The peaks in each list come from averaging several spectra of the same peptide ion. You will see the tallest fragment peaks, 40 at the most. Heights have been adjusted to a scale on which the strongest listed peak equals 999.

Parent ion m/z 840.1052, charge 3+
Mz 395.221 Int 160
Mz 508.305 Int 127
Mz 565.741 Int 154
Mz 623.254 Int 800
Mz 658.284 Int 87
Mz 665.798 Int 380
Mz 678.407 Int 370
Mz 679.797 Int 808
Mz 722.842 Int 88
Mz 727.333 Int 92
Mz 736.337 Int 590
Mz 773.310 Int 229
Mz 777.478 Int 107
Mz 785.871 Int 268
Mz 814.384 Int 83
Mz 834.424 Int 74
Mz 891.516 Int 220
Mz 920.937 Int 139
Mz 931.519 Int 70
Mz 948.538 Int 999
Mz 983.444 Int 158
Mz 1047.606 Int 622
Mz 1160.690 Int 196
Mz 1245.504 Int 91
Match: TGNHTFDPLM(+15.99)DLLVGNVGLIFTK, very high
Modifications: oxidation on M10 | Elemental formula: C114H180N28O34S | Theoretical neutral mass: 2517.2937 Da | Cleavages seen: 13 of 22 | From protein: Large ribosomal subunit protein uL10 (RP-P0, O24573) | Order taken from the database: T1-F6, P8-L9, G18-L19, F21-K23
Ions assigned:
Mz 395.221 Int 160 y3
Mz 508.305 Int 127 y4
Mz 565.741 Int 154 b10++
Mz 623.254 Int 800 b11++
Mz 658.284 Int 87 b6
Mz 665.798 Int 380 none
Mz 678.407 Int 370 y6
Mz 679.797 Int 808 b12++
Mz 722.842 Int 88 none
Mz 727.333 Int 92 b13-H2O++
Mz 736.337 Int 590 b13++
Mz 773.310 Int 229 b7
Mz 777.478 Int 107 y7
Mz 785.871 Int 268 b14++
Mz 814.384 Int 83 b15++
Mz 834.424 Int 74 parent-NH3+++
Mz 891.516 Int 220 y8
Mz 920.937 Int 139 b17++
Mz 931.519 Int 70 y9-NH3
Mz 948.538 Int 999 y9
Mz 983.444 Int 158 b9
Mz 1047.606 Int 622 y10
Mz 1160.690 Int 196 y11
Mz 1245.504 Int 91 b11

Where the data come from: The biological source of the sample is Zea mays. The peptide ions were fragmented by CID.